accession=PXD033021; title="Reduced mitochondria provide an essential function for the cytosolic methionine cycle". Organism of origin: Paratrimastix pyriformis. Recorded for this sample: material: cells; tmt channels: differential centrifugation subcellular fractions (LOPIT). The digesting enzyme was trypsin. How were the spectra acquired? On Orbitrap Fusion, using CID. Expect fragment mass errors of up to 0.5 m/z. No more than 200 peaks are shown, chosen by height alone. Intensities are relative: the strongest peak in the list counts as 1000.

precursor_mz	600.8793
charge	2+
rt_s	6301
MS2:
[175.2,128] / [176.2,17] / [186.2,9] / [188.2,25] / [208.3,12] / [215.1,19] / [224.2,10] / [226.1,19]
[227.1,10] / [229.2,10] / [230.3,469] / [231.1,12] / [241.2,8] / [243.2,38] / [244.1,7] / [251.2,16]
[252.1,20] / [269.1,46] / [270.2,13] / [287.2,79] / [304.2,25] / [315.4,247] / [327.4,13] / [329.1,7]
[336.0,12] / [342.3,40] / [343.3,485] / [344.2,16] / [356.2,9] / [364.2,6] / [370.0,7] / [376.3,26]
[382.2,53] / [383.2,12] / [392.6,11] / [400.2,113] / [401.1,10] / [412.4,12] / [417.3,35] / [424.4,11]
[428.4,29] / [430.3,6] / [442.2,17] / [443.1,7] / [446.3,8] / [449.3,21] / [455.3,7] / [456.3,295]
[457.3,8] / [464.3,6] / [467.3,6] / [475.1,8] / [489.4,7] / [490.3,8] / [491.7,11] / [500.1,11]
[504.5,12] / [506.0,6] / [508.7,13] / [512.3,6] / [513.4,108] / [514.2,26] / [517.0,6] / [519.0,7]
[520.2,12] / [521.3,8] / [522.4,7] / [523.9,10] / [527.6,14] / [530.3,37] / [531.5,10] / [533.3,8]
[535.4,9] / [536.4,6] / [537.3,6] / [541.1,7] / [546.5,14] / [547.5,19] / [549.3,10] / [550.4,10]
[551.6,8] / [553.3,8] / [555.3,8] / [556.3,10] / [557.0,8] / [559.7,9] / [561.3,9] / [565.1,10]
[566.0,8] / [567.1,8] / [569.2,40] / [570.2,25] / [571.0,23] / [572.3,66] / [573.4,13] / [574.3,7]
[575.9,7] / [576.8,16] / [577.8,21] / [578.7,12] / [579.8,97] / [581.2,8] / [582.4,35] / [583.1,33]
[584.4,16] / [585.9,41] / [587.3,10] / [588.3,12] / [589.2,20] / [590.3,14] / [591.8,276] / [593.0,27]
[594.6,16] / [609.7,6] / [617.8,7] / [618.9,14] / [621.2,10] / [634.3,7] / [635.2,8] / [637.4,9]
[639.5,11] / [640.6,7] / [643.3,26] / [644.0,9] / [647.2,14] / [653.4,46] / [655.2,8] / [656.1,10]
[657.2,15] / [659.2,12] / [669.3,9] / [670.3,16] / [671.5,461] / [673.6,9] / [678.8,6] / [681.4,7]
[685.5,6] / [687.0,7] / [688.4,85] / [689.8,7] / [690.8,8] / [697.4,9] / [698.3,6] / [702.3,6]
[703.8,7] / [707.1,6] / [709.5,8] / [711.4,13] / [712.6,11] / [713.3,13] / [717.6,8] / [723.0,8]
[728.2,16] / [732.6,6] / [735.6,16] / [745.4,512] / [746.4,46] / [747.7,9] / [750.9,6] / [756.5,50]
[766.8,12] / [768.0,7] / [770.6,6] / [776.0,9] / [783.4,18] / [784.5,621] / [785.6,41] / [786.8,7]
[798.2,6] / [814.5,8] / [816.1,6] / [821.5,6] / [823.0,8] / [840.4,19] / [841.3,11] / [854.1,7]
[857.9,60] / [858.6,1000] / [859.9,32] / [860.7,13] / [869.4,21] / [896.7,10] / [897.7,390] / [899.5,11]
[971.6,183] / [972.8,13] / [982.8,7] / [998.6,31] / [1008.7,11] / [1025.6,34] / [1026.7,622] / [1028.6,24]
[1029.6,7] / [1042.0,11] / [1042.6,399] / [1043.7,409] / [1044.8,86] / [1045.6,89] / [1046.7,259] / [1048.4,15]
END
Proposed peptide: (tmt)-ILGSAILER
Certainty: 99%
Modifications: a TMT 6/10/11-plex tag on the N-terminus; Mass error: -0.0 ppm; Intensity explained: 58%; Backbone bonds with an ion: 7 of 8; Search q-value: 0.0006; Protein: Crossover junction endonuclease MUS81 (PAPYR_3849, A0ABQ8UMU9); Location: 287-295; Measured neutral mass: 1199.744 Da; Residues the ladder does not order: S4-A5
Explained peaks: 175.2 -> y1, 304.2 -> y2, 417.3 -> y3, 530.3 -> y4, 688.4 -> y6, 745.4 -> y7, 858.6 -> y8, 343.3 -> b1, 456.3 -> b2, 513.4 -> b3, 671.5 -> b5, 784.5 -> b6, 897.7 -> b7, 1026.7 -> b8, 287.2 -> y2-NH3, 400.2 -> y3-NH3, 582.4 -> b4-H2O, 653.4 -> b5-H2O, 315.4 -> a1, 428.4 -> a2, 756.5 -> a6, 591.8 -> prec-H2O++, 401.1 -> y3-NH3 iso1, 457.3 -> b2 iso1, 514.2 -> b3 iso1, 531.5 -> y4 iso1, 746.4 -> y7 iso1, 785.6 -> b6 iso1